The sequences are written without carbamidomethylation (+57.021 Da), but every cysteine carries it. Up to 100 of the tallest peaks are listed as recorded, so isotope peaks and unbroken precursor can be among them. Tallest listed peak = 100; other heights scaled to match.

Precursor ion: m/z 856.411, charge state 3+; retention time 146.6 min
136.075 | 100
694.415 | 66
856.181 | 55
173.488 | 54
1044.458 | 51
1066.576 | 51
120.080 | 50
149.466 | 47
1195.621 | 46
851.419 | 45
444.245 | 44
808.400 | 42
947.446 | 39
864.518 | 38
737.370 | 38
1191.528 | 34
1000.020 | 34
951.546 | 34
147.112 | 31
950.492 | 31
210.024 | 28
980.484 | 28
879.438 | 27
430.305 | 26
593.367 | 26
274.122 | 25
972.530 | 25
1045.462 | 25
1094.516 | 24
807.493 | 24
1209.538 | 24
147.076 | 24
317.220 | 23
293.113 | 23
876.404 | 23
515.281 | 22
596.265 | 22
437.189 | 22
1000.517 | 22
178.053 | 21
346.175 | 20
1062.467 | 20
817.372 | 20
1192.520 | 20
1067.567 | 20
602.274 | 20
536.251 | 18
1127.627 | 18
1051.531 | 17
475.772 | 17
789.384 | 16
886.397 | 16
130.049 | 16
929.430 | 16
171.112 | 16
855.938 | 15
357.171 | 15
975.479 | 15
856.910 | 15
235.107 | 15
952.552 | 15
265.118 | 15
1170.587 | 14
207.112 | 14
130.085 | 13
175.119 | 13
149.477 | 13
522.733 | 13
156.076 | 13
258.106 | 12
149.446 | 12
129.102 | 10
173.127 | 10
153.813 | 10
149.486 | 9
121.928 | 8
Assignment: SFMHVNTSASFYEDSGITYLGIK
Conf.: almost certain
PTMs: none; Chemical formula: C116H171N27O37S; Matched intensity: 45%; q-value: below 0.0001; Species: Mus musculus; Observed mass: 2566.211 Da; Residues the ladder does not order: S1-F2, M3-V5, N6-T7, S8-S10, G21-I22
Peak annotations:
- F immonium, 120.080
- y1-H2O, 129.102
- y1-NH3, 130.085
- Y immonium, 136.075
- y1, 147.112
- int GI, 171.112
- a2, 207.112
- b2, 235.107
- int TY, 265.118
- int YE, 293.113
- y3, 317.220
- y4, 430.305
- b10-H2O^2, 522.733
- y5, 593.367
- b11-H2O^2, 596.265
- b5, 602.274
- y6, 694.415
- y7, 807.493
- b7, 817.372
- y8, 864.518
- b8-H2O, 886.397
- y9, 951.546
- y9 iso1, 952.552
- b10-H2O, 1044.458
- b10-H2O iso1, 1045.462
- b10, 1062.467
- y10, 1066.576
- b11-H2O, 1191.528
- y11, 1195.621
- b11, 1209.538

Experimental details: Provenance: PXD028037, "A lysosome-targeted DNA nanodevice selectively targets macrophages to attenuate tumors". Source species: Mus musculus. Proteolytic enzyme: trypsin. Run on Orbitrap Fusion Lumos, fragmented with HCD.